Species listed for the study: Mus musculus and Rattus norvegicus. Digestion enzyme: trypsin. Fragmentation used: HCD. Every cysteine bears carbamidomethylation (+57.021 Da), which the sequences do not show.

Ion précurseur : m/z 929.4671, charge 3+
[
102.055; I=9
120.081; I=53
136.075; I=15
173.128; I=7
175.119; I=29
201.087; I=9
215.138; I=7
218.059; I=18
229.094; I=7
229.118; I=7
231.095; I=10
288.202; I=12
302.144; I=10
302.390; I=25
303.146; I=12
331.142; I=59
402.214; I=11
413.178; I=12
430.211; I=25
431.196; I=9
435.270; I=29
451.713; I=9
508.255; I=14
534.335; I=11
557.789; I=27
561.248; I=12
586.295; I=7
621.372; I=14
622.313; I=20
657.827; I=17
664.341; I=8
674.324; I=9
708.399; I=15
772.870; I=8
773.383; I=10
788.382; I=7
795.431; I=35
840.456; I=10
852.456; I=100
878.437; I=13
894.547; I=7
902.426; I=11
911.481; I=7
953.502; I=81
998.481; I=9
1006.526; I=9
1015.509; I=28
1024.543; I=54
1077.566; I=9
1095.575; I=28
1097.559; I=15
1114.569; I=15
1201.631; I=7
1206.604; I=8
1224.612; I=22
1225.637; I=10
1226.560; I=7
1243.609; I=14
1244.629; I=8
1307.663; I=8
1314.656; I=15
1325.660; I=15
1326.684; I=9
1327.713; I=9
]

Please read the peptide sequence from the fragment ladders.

The precursor at m/z 929.4671 with charge 3+ has a neutral mass of 2785.379 Da.

y series, C-terminal end first, starting from the mass of water plus a proton (19.018):
y1 175.119: +156.101 = R
y2 288.202: +113.083 = L/I
y3 435.270: +147.068 = F
y4 534.335: +99.065 = V
y5 621.372: +87.037 = S
y6 708.399: +87.027 = S
y7 795.431: +87.032 = S
y8 852.456: +57.025 = G
y9 953.502: +101.046 = T
y10 1024.543: +71.041 = A
y11 1095.575: +71.032 = A
y12 1224.612: +129.037 = E
y13 1325.660: +101.048 = T
Step from the last y ion to MH+: 1460.73 = an unassigned stretch

Reading from the N-terminal end, the b series starts at a proton (1.007):
b2 218.059: +217.052 = maybe C(+57.02) + G; order not shown
b3 331.142: +113.083 = L/I
b4 430.211: +99.069 = V
b5 561.248: +131.037 = M
b6 674.324: +113.076 = L/I
b7 788.382: +114.058 = N
b8 902.426: +114.044 = N
b9 1015.509: +113.083 = L/I
b10 1114.569: +99.060 = V
b11 1243.609: +129.040 = E
b12 1314.656: +71.047 = A

Given the precursor mass, the b ion at 1314.656 and the y ion at 1325.660 break bonds that are 147.08 apart: F

From these steps alone: {217.052}LVMLNNLVEAFTEAATGSSSVFLR. L = Leu or Ile.

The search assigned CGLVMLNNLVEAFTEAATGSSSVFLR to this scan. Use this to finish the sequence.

217.052 = C(+57.02)G (calculated 217.052)
Peptide mass: 2785.378 Da (calculated).

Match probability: 99%
Ions assigned: 102.055 -> imm. E; 120.081 -> imm. F; 175.119 -> y1; 201.087 -> int(EA); 218.059 -> b2; 229.094 -> int(NN); 229.118 -> int(VE); 231.095 -> int(TE); 288.202 -> y2; 303.146 -> a3; 331.142 -> b3; 402.214 -> a4; 430.211 -> b4; 435.270 -> y3; 534.335 -> y4; 561.248 -> b5; 621.372 -> y5; 674.324 -> b6; 708.399 -> y6; 788.382 -> b7; 795.431 -> y7; 852.456 -> y8; 902.426 -> b8; 953.502 -> y9; 998.481 -> b9-NH3; 1006.526 -> y10-H2O; 1015.509 -> b9; 1024.543 -> y10; 1077.566 -> y11-H2O; 1095.575 -> y11; 1097.559 -> b10-NH3; 1114.569 -> b10; 1206.604 -> y12-H2O; 1224.612 -> y12; 1243.609 -> b11; 1244.629 -> b11 isotope; 1307.663 -> y13-H2O; 1314.656 -> b12; 1325.660 -> y13; 1326.684 -> y13 isotope